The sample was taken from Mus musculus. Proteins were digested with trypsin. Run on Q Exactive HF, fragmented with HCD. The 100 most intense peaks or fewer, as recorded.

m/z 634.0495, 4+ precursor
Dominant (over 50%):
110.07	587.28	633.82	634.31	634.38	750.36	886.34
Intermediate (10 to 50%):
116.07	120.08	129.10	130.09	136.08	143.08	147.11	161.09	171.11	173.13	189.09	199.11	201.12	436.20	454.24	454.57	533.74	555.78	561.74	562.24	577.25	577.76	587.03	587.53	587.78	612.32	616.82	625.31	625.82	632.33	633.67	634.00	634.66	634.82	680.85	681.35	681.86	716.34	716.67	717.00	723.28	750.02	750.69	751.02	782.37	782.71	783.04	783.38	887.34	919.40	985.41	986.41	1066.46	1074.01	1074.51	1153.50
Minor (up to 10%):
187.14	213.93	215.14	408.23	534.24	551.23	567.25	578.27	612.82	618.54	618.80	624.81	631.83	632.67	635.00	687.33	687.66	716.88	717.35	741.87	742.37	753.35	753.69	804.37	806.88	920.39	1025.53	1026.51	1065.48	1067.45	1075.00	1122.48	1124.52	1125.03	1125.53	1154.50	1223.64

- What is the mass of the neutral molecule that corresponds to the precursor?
  Neutral mass: 2532.169 Da; formula: (m/z − 1.00728) × 4.

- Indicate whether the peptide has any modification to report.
  No.

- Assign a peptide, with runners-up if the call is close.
  TSPTSGEGTRPGGIIHVYGDDSSDK
Est. probability: 99%

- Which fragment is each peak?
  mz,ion
110.07,H immonium
129.10,y1-18
130.09,y1-17
136.08,Y immonium
147.11,y1
161.09,a2
189.09,b2
436.20,y4
551.23,y5
561.74,y10^2+
562.24,y10^2+ isotope
587.03,y23^4+
587.28,y23^4+ isotope
587.53,y23^4+ 2nd isotope
587.78,y23^4+ 3rd isotope
625.31,y18^3+
687.33,y20^3+
687.66,y20^3+ isotope
716.34,y21^3+
716.67,y21^3+ isotope
717.00,y21^3+ 2nd isotope
723.28,y7
750.02,y22^3+
750.36,y22^3+ isotope
750.69,y22^3+ 2nd isotope
751.02,y22^3+ 3rd isotope
782.37,y23^3+
782.71,y23^3+ isotope
783.04,y23^3+ 2nd isotope
783.38,y23^3+ 3rd isotope
886.34,y8
887.34,y8 isotope
985.41,y9
986.41,y9 isotope
1065.48,y21-17^2+
1074.01,y21^2+
1074.51,y21^2+ isotope
1075.00,y21^2+ 2nd isotope
1122.48,y10
1124.52,y22^2+
1125.03,y22^2+ isotope
1125.53,y22^2+ 2nd isotope